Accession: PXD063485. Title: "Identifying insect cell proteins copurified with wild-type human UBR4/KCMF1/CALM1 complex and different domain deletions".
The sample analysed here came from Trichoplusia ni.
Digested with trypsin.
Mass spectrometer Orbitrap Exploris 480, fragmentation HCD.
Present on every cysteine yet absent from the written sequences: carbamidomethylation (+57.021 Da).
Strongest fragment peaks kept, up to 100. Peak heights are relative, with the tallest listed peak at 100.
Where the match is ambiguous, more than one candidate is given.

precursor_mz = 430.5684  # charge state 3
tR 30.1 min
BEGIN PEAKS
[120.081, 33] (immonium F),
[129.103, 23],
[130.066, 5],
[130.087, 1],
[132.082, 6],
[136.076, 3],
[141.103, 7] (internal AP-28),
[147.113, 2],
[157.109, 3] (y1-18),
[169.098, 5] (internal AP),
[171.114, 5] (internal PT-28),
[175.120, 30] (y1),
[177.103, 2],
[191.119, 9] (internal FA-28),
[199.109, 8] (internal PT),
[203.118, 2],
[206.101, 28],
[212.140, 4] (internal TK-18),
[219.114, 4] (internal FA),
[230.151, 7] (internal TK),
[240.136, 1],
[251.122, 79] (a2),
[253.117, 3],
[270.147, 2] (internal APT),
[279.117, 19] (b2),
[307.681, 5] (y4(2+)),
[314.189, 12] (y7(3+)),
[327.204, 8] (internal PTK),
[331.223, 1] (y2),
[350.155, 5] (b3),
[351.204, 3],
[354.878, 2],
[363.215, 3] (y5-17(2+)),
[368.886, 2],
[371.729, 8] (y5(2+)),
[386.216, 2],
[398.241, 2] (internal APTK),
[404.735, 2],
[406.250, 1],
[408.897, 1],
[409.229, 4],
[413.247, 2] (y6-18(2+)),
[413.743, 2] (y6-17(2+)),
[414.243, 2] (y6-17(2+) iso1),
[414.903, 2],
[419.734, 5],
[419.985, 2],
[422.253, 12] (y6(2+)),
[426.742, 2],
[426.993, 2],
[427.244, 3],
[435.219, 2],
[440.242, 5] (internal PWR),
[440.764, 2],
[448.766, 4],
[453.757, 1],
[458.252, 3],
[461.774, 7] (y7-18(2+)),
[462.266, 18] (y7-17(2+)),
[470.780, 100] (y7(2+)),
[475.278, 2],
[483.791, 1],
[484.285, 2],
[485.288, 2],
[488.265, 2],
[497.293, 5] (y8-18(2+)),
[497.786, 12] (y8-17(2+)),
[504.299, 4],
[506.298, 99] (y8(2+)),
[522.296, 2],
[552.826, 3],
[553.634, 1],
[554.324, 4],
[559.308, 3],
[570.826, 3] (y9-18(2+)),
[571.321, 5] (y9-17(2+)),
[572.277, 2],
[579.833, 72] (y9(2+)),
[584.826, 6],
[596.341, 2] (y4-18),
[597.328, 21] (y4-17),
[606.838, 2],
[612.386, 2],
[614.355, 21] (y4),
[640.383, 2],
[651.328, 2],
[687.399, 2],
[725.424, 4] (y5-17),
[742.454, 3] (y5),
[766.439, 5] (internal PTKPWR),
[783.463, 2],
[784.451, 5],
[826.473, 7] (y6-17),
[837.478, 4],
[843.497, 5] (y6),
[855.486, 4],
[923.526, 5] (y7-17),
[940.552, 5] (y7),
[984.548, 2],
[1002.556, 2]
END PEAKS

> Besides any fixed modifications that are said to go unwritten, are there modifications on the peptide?
The answer is no.

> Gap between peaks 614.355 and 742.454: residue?
The separation is 128.099, consistent with lysine (K) at residue mass 128.095.

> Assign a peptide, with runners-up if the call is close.
MFAPTKPWRR
Conf.: confident